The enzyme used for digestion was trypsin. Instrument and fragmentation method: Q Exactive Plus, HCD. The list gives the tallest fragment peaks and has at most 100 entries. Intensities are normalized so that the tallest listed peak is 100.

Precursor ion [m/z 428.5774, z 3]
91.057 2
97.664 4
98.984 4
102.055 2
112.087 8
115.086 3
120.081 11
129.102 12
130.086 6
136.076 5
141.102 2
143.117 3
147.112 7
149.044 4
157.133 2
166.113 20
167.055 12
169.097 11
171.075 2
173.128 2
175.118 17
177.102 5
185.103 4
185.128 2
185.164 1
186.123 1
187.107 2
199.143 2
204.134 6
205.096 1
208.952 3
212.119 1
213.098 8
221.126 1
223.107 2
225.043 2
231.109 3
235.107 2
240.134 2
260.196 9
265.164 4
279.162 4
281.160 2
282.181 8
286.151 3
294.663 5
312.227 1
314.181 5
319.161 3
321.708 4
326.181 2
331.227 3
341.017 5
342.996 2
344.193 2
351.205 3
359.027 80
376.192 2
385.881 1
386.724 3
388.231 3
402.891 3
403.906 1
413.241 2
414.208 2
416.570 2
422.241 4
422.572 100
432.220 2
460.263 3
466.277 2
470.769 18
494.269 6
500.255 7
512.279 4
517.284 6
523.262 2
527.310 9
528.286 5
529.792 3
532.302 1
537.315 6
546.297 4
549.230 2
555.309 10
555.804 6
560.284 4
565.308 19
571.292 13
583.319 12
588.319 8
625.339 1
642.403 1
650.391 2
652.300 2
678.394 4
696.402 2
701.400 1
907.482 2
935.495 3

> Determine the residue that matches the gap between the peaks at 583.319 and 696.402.
Taking the difference yields 113.083, in agreement with leucine or isoleucine (L/I), residue mass 113.084.

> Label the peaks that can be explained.
175.118 [y1+ +R] | 166.113 [y2++ +R] | 460.263 [y3+ +E] | 588.319 [y4+ +Q] | 294.663 [y4++] | 701.400 [y5+ +L] | 351.205 [y5++] | 583.319 [b5+] | 696.402 [b6+ +L] | 555.309 [b9++ +QER] | 571.292 [y4-NH3+] | 286.151 [y4-NH3++] | 565.308 [b5-H2O+] | 678.394 [b6-H2O+] | 935.495 [b8-H2O+] | 546.297 [b9-H2O++] | 173.128 [a2+] | 422.572 [prec-H2O+++] | 414.208 [int QER] | 102.055 [imm. E] | 112.087 [imm. R-NH3]

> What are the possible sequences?
SLREPLQERR
Probability: 95%

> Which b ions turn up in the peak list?
b5, b6 and b9.

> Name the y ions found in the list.
y1, y2, y3, y4 and y5.

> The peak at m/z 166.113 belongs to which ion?
The signal at m/z 166.113 is annotated y2++: the last 2 residues (RR), charge 2+.